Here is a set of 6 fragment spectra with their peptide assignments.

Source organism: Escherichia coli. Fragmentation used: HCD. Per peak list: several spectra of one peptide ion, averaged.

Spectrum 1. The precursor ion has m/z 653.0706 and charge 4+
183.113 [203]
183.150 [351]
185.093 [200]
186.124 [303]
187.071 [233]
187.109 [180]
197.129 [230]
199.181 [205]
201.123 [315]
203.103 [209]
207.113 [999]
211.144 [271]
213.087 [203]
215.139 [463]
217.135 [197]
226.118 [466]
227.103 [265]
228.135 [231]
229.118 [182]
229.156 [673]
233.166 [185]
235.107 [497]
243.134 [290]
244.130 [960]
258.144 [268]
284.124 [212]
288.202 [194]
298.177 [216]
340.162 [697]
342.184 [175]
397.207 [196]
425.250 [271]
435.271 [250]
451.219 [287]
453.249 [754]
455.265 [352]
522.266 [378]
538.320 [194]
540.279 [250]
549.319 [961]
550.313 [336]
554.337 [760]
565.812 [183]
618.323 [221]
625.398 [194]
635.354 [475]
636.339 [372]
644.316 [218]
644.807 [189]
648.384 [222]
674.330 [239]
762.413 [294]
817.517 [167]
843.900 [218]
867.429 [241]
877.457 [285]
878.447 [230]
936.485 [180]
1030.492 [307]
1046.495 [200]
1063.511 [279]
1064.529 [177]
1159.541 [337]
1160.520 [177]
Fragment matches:
m/z 288.202: y2
m/z 435.271: y3
m/z 549.319: y4
m/z 648.384: y5
m/z 762.413: y6
m/z 877.457: y7
m/z 1063.511: y9
m/z 235.107: b2
m/z 1046.495: y9-NH3
m/z 878.447: b8-H2O
m/z 207.113: a2
m/z 298.177: int. TVP
m/z 550.313: y4 13C
m/z 1064.529: y9 13C
Plausible peptides: {"SFINTVPHMSFVWGEDNVNFLR": "fairly high"}
Mods: none
Theoretical neutral mass: 2608.2533 Da
Protein: Malate:quinone oxidoreductase (mqo, P33940)

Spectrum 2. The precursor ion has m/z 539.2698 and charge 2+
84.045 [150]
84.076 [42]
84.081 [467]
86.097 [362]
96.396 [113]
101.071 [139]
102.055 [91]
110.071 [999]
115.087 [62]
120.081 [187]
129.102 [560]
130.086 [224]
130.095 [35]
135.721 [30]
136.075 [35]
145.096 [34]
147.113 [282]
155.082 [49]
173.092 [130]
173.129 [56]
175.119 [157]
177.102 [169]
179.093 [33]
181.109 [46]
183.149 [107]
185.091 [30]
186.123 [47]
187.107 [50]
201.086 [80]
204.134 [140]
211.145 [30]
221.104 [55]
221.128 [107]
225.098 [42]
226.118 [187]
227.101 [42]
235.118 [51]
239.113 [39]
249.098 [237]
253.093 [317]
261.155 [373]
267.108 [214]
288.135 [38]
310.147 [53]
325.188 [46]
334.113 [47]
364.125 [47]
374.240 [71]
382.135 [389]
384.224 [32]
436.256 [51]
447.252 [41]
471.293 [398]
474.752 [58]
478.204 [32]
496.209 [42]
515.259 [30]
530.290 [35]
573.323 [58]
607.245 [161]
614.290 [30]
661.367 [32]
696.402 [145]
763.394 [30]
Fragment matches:
m/z 147.113: y1
m/z 204.134: y2
m/z 261.155: y3
m/z 374.240: y4
m/z 471.293: y5
m/z 696.402: y7
m/z 474.752: y9++
m/z 267.108: b2
m/z 382.135: b3
m/z 607.245: b5
m/z 129.102: y1-H2O
m/z 130.086: y1-NH3
m/z 186.123: y2-H2O
m/z 187.107: y2-NH3
m/z 249.098: b2-H2O
m/z 364.125: b3-H2O
m/z 102.055: a1
m/z 239.113: a2
m/z 183.149: int. PL-CO
m/z 211.145: int. PL
m/z 225.098: int. HD-CO
m/z 226.118: int. PQ
m/z 253.093: int. HD
m/z 325.188: int. PLGG
m/z 436.256: int. PQPL
m/z 478.204: int. HDPQ
m/z 84.045: Imm-Q-NH3
m/z 84.081: Imm-K-NH3
m/z 86.097: Imm-L/I
m/z 101.071: Imm-Q
m/z 110.071: Imm-H
Plausible peptides: {"(ac)-SHDPQPLGGK": "high"}
Mods: acetylation on the N-terminus
Theoretical neutral mass: 1076.5251 Da
Protein: Probable Ni/Fe-hydrogenase 2 b-type cytochrome subunit (hybB, P37180)

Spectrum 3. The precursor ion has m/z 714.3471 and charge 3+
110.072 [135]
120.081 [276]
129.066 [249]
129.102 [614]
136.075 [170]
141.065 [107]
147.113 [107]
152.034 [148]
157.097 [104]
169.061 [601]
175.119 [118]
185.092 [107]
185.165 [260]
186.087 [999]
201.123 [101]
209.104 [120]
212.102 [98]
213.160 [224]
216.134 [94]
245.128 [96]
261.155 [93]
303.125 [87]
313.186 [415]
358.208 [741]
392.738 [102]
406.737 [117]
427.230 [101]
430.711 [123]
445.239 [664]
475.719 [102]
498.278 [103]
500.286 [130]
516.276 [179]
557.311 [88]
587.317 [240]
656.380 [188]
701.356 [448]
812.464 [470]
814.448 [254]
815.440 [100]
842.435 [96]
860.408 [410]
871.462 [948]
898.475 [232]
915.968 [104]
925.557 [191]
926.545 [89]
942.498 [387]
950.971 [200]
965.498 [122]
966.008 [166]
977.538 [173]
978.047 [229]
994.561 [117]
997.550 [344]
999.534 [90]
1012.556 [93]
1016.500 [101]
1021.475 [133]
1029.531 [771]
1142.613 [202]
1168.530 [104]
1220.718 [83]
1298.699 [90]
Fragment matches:
m/z 175.119: y1
m/z 860.408: y7
m/z 430.711: y7++
m/z 475.719: b10++
m/z 1021.475: b11
m/z 1168.530: b12
m/z 120.081: Imm-F
Plausible peptides: {"RGAFAMGGMAAFIPSKDEER": "fairly high"}
Mods: none
Theoretical neutral mass: 2140.0194 Da

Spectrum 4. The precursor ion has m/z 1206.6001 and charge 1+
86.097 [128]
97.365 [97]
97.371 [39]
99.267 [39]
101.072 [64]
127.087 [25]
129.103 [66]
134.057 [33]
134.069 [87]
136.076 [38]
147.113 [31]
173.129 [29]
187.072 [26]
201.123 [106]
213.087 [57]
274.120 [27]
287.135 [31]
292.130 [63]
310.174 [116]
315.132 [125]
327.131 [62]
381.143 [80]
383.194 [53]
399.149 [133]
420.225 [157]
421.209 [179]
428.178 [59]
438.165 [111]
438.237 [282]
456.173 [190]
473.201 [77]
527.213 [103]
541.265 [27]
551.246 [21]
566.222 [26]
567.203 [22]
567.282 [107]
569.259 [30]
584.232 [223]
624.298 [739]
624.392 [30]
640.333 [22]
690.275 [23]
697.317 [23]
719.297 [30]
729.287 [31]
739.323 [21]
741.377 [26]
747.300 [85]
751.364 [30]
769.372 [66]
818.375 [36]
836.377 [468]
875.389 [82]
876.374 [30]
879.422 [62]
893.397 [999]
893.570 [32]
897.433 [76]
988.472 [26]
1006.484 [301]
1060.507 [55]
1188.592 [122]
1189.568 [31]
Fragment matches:
m/z 147.113: y1
m/z 310.174: y2
m/z 438.237: y3
m/z 567.282: y4
m/z 624.298: y5
m/z 739.323: y6
m/z 836.377: y7
m/z 893.397: y8
m/z 1006.484: y9
m/z 201.123: b2
m/z 640.333: b7
m/z 769.372: b8
m/z 897.433: b9
m/z 1060.507: b10
m/z 129.103: y1-H2O
m/z 420.225: y3-H2O
m/z 818.375: y7-H2O
m/z 875.389: y8-H2O
m/z 876.374: y8-NH3
m/z 988.472: y9-H2O
m/z 751.364: b8-H2O
m/z 879.422: b9-H2O
m/z 173.129: a2
m/z 741.377: a8
m/z 1188.592: p-H2O
m/z 1189.568: p-NH3
m/z 187.072: int. GE
m/z 213.087: int. PD
m/z 292.130: int. QY
m/z 315.132: int. GEQ
m/z 327.131: int. GPDG
m/z 383.194: int. IGPD
m/z 399.149: int. PDGE
m/z 527.213: int. PDGEQ
m/z 690.275: int. PDGEQY
m/z 86.097: Imm-L/I
m/z 101.072: Imm-Q
m/z 136.076: Imm-Y
Plausible peptides: {"SLIGPDGEQYK": "high"}
Mods: none
Theoretical neutral mass: 1205.5928 Da
Protein: Aerobic respiration control protein ArcA (arcA, P0A9Q1)

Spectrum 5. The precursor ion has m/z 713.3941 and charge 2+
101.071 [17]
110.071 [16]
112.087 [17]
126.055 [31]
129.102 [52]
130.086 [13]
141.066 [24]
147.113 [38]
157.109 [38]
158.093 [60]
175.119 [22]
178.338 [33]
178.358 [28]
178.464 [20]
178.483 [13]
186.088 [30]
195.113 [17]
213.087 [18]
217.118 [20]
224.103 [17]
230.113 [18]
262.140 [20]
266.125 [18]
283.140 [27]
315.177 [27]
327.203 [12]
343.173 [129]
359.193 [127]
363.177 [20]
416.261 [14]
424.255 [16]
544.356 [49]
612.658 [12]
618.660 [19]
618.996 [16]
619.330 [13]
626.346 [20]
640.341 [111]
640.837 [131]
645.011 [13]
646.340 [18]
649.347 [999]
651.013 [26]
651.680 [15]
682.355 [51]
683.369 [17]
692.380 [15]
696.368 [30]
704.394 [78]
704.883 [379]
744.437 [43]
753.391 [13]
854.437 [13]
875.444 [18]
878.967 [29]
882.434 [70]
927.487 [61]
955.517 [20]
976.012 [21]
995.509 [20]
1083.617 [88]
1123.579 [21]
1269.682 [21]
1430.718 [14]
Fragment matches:
m/z 147.113: y1
m/z 544.356: y4
m/z 744.437: y6
m/z 1083.617: y9
m/z 1269.682: y11
m/z 343.173: b3
m/z 682.355: b6
m/z 753.391: b7
m/z 882.434: b8
m/z 995.509: b9
m/z 1123.579: b10
m/z 640.341: b11++
m/z 129.102: y1-H2O
m/z 130.086: y1-NH3
m/z 315.177: a3
m/z 854.437: a8
m/z 704.394: p-H2O++
m/z 704.883: p-NH3++
m/z 101.071: Imm-Q
m/z 112.087: Imm-R-NH3
m/z 640.837: b11++ 13C
m/z 683.369: b6 13C
Plausible peptides: {"RGEPLEAEIQRK": "high"}
Mods: none
Theoretical neutral mass: 1424.7736 Da

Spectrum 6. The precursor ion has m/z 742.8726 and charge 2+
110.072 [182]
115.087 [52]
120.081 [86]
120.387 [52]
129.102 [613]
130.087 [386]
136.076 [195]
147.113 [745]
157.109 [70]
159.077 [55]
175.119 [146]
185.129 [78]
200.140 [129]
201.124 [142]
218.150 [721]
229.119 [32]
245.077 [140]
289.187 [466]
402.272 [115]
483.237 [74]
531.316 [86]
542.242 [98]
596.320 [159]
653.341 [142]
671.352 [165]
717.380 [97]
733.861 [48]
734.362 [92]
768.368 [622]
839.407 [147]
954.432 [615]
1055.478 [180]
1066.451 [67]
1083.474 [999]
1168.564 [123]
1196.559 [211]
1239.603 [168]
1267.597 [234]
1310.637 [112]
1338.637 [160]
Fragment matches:
m/z 147.113: y1
m/z 218.150: y2
m/z 289.187: y3
m/z 402.272: y4
m/z 531.316: y5
m/z 717.380: y7
m/z 483.237: b3
m/z 596.320: b4
m/z 653.341: b5
m/z 768.368: b6
m/z 839.407: b7
m/z 954.432: b8
m/z 1083.474: b9
m/z 542.242: b9++
m/z 1196.559: b10
m/z 1267.597: b11
m/z 1338.637: b12
m/z 129.102: y1-H2O
m/z 130.087: y1-NH3
m/z 200.140: y2-H2O
m/z 201.124: y2-NH3
m/z 1310.637: y12-H2O
m/z 1066.451: b9-NH3
m/z 1055.478: a9
m/z 1168.564: a10
m/z 1239.603: a11
m/z 734.362: p-NH3++
m/z 185.129: int. IA
m/z 245.077: int. DE
m/z 136.076: Imm-Y
Plausible peptides: {"RYYLGN(deam)ADEIAAK": "high"}
Mods: deamidation on N6
Theoretical neutral mass: 1483.7307 Da
Protein: 2,3-bisphosphoglycerate-dependent phosphoglycerate mutase (gpmA, P62707)